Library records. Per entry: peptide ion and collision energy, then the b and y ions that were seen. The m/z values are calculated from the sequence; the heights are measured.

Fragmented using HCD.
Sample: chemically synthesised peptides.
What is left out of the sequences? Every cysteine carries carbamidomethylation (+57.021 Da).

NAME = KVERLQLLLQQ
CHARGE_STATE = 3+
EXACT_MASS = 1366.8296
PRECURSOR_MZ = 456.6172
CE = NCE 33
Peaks
147.076: 99 y1 / 228.171: 2 b2 / 275.135: 2 y2 / 357.213: 4 b3 / 377.732: 17 b6++ /
434.274: 81 b7++ / 490.816: 100 b8++ / 513.314: 2 b4 / 547.358: 26 b9++ / 611.388: 4 b10++ /
626.398: 3 b5 / 754.457: 7 b6 / 867.541: 15 b7 / 980.625: 18 b8 / 1093.709: 7 b9

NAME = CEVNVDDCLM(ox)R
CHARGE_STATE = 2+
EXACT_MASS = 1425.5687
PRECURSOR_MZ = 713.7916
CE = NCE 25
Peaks
175.119: 8 y1 / 290.081: 77 b2 / 389.149: 52 b3 / 503.192: 32 b4 / 569.255: 7 y9++ /
595.269: 9 y4 / 602.260: 31 b5 / 710.296: 24 y5 / 825.323: 100 y6 / 924.391: 35 y7 /
1038.434: 79 y8 / 1137.503: 58 y9

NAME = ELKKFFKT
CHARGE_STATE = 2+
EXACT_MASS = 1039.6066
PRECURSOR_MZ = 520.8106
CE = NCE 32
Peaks
120.066: 36 y1 / 243.134: 6 b2 / 248.160: 42 y2 / 395.229: 15 y3 / 399.747: 15 y6++ /
456.289: 21 y7++ / 461.281: 100 b7++ / 499.324: 6 b4 / 542.297: 27 y4 / 646.392: 15 b5 /
670.392: 52 y5 / 793.461: 24 b6 / 798.487: 52 y6 / 921.556: 6 b7

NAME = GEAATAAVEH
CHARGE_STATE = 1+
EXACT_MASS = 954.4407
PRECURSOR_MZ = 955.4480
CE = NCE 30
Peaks
156.077: 100 y1 / 187.071: 6 b2 / 258.108: 36 b3 / 285.119: 80 y2 / 329.146: 25 b4 /
384.188: 87 y3 / 430.193: 28 b5 / 455.225: 90 y4 / 501.230: 47 b6 / 526.262: 53 y5 /
572.267: 85 b7 / 627.310: 27 y6 / 671.336: 41 b8 / 769.384: 20 y8 / 800.378: 21 b9

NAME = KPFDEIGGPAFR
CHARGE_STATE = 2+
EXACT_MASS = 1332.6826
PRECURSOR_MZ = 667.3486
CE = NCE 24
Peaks
603.301: 100 y11++ / 604.320: 33 y6 / 1108.542: 33 y10 / 1205.595: 33 y11